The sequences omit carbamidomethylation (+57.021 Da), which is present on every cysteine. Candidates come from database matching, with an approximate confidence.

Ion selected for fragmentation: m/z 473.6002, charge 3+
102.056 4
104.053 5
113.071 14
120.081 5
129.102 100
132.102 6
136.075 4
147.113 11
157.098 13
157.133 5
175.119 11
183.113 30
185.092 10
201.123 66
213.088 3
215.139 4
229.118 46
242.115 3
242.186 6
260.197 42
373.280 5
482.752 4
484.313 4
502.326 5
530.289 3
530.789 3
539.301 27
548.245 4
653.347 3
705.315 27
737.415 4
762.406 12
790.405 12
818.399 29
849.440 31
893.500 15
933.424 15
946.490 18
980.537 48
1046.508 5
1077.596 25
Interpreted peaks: none
Peptide: not identified
Precursor neutral mass: 1417.779 Da

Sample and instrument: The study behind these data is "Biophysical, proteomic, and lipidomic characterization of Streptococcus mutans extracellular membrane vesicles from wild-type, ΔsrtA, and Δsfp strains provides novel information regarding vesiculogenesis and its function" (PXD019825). Sample from Streptococcus mutans serotype C. Sample details: material: cytoplasmic membrane; medium: Terleckyj defined medium; genotype: srtA deletion. enzyme=trypsin. What were the spectra measured on? Q Exactive HF.